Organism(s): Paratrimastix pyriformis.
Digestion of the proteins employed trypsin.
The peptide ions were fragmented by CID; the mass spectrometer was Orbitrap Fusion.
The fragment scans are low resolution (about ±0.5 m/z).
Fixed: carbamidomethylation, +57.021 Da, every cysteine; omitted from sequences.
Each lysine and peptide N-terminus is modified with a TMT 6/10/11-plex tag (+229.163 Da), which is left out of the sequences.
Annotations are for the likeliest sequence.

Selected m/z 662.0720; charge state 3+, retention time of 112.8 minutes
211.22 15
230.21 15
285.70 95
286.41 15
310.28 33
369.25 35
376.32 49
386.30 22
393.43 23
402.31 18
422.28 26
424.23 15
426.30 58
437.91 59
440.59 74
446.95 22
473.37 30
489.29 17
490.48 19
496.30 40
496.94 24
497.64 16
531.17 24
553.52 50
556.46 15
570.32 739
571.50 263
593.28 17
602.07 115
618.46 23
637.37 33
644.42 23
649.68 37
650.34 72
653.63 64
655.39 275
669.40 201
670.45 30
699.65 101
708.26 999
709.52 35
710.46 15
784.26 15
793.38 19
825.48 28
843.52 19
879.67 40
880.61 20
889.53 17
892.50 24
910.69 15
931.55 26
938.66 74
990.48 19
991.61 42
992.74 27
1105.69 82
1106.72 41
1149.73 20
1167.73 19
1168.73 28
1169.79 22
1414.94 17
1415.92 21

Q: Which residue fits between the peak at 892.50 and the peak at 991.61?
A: Observed difference: 99.11. Matching residue: valine (V). Residue mass: 99.07.

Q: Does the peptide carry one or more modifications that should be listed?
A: No reportable modification.

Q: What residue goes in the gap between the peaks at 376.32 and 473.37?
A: gap=97.05; residue=proline (P); residue mass=97.05

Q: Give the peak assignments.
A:
- 376.32: y1 +K
- 473.37: y2 +P
- 570.32: y3 +P
- 285.70: y3^2+
- 669.40: y4 +V
- 879.67: y6 +PL
- 426.30: b2 +PV
- 637.37: b4 +PN
- 892.50: b7 +PSA
- 446.95: b7^2+
- 991.61: b8 +V
- 496.30: b8^2+
- 1105.69: b9 +N
- 602.07: b10^2+ +P
- 1414.94: b12 +LV
- 708.26: b12^2+
- 437.91: b7-18^2+
- 571.50: y3 isotope
- 670.45: y4 isotope
- 880.61: y6 isotope
- 992.74: b8 isotope
- 1106.72: b9 isotope

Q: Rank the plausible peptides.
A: PVPNPSAVNPLVPPK
Confidence in the match: confident

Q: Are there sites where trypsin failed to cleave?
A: Zero missed sites.

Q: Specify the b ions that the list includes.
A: b2, b4, b7, b8, b9, b10 and b12.

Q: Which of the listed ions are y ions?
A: y1, y2, y3, y4 and y6.